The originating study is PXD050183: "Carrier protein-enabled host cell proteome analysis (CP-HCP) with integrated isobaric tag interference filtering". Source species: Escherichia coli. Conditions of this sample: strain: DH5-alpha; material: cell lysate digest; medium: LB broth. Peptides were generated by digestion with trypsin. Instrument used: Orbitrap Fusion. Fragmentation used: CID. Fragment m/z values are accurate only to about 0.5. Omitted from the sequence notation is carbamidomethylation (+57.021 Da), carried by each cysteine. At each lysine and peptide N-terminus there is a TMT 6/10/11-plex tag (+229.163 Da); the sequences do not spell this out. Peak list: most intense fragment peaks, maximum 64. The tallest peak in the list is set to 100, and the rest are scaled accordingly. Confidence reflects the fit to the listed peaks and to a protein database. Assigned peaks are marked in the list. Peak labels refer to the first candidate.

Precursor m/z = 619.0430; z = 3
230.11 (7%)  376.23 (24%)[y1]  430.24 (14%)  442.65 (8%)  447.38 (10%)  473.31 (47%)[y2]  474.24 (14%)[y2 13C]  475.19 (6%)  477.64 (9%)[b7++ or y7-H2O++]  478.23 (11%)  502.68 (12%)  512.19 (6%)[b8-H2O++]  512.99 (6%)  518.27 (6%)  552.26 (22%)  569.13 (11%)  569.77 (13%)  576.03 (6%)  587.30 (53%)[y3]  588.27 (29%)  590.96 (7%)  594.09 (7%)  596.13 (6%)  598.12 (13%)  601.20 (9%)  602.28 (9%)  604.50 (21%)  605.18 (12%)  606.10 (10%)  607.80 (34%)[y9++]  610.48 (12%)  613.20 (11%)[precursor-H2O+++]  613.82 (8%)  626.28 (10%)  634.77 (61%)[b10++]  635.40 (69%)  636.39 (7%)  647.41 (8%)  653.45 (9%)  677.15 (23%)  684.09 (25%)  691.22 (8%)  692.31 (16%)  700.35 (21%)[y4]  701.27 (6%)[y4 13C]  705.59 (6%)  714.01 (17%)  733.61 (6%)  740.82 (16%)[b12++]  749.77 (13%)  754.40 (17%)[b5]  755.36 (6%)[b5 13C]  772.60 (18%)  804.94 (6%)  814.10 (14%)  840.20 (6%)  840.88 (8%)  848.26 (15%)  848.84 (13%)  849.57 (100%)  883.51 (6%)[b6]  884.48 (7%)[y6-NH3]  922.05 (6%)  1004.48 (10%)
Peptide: LQLGIEASNINPK (high)
Mods: only the fixed ones | Chemical formula: C77[13C]8H145N19[15N]2O24 | Mass error: +4.9 ppm | Bonds covered: 7 of 12 | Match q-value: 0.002 | Taxon: Escherichia coli | Measured neutral mass: 1854.107 Da